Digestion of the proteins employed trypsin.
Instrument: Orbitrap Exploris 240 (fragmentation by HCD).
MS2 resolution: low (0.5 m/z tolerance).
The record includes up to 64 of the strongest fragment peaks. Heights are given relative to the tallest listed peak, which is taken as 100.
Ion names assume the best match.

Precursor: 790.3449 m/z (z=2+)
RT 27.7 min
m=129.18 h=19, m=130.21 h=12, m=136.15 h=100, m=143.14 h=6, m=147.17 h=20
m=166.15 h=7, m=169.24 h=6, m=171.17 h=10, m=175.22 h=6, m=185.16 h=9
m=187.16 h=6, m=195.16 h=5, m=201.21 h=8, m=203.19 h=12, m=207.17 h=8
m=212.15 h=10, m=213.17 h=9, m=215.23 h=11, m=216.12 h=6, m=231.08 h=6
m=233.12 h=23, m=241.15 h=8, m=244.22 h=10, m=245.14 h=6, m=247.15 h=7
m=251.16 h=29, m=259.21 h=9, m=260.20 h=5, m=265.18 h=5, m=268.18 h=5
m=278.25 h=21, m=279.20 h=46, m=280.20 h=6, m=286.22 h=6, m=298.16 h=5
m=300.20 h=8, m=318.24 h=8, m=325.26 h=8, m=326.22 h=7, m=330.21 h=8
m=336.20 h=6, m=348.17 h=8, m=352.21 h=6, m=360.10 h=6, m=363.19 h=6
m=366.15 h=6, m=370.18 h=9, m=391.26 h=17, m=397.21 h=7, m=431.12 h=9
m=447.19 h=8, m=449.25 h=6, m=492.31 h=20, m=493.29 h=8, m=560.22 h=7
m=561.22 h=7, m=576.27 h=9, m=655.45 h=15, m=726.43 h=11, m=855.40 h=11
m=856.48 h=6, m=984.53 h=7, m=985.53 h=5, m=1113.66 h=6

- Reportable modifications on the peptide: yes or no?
  None.

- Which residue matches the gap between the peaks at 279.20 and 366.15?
  The gap is 86.95, which matches serine (S), residue mass 87.03.

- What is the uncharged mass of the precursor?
  Taking the proton mass 1.00728 off the m/z and then multiplying by 2 gives 1578.675 Da.

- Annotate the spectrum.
  - 279.20: b(2)
- 251.16: a(2)
- 278.25: y(2)
- 147.17: y(1)
- 492.31: y(4)
- 129.18: y(1)-H2O
- 391.26: y(3)
- 655.45: y(5)
- 726.43: y(6)
- 855.40: y(7)
- 493.29: y(4) 13C
- 348.17: b(3)-H2O
- 984.53: y(8)
- 856.48: y(7) 13C
- 1113.66: y(9)
- 366.15: b(3)
- 449.25: b(4)-H2O
- 985.53: y(8) 13C

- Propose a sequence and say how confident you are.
  1. YDSTEEEAYTLMK (secure, 99%)

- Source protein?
  Proteasome subunit beta (409978, A0A7M7R442), residues 149 to 161.

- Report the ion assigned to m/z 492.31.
  The ion at m/z 492.31 is y(4), corresponding to the last 4 residues (TLMK), charge 1+.

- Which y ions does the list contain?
  y1, y2, y3, y4, y5, y6, y7, y8 and y9.